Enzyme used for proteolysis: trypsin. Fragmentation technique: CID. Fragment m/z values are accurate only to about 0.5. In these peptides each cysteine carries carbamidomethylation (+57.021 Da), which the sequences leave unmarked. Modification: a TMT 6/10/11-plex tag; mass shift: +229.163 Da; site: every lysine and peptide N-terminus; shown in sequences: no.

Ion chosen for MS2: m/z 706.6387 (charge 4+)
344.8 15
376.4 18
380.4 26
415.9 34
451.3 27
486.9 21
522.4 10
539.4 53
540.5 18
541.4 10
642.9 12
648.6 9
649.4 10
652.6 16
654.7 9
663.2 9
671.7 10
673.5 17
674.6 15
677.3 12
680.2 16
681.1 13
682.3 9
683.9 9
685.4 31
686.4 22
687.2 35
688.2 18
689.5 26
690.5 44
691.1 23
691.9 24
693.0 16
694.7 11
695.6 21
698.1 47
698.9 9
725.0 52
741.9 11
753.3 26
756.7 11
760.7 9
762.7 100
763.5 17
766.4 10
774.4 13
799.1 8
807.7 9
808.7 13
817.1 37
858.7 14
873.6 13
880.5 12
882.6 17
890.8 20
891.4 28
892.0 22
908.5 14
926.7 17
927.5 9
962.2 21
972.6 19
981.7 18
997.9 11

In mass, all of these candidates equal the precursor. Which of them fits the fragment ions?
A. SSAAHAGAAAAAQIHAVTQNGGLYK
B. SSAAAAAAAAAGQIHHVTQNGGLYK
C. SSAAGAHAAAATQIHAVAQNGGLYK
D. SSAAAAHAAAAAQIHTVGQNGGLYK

B: SSAAAAAAAAAGQIHHVTQNGGLYK.

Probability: 99%
Ions assigned:
| m/z | ion |
|---|---|
| 762.7 | b23+++ |
| 539.4 | y2 |
| 725.0 | b22+++ |
| 817.1 | b24+++ |
| 687.2 | b20+++ |
| 415.9 | b8++ |
| 962.2 | y16++ |
| 972.6 | b10 or b19++ |
| 376.4 | y1 |
| 540.5 | y2 iso1 |
| 926.7 | y15++ |
| 652.6 | y3 |
| 908.5 | b18++ |
| 808.7 | b16++ |
| 880.5 | y6 |
| 997.9 | y17++ |
| 766.4 | y5 |
| 671.7 | b14++ |